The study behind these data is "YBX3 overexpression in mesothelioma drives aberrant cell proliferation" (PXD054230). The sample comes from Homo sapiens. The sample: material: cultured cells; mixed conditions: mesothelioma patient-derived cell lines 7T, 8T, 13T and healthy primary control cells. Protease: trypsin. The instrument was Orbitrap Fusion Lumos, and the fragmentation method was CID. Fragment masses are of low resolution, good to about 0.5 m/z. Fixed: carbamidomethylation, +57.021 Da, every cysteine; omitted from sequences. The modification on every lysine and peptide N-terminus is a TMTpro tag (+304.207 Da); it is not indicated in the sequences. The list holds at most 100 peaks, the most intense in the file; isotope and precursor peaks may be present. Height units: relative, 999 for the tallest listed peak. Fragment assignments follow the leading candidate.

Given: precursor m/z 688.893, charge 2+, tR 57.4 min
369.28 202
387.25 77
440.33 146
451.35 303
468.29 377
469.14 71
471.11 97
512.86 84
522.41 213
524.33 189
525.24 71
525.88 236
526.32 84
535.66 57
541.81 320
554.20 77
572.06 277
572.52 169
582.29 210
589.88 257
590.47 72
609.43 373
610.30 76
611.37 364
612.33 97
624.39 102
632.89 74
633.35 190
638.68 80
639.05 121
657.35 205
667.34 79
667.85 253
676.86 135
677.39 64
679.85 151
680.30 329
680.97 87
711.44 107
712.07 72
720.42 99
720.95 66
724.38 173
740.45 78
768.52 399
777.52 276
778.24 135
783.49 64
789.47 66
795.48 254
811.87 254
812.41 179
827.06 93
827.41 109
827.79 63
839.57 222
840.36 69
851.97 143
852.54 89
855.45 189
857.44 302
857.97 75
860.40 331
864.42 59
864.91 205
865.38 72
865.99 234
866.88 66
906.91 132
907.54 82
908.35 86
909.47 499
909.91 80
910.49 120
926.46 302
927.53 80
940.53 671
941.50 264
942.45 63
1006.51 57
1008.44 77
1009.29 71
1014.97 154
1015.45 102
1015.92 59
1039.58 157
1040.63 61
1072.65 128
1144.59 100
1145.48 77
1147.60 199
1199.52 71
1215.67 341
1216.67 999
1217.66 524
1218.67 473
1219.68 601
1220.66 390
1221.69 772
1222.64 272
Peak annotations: 451.35 is y1 | 768.52 is y4 | 1015.45 is y6 | 609.43 is b3 | 926.46 is b6 | 522.41 is y2 or b2 | 855.45 is b5 or y5 | 680.30 is precursor-H2O++ | 610.30 is b3 isotope | 927.53 is b6 isotope
Peptide call: GCSFVAK
Certainty: fairly high, 90%
Chemical formula: C49[13C]14H103N11[15N]4O16S | Theoretical neutral mass: 1375.7779 Da | Explained intensity: 12% | Neutral mass: 1375.771 Da | Stretches of unproven order: C2-S3, F4-A6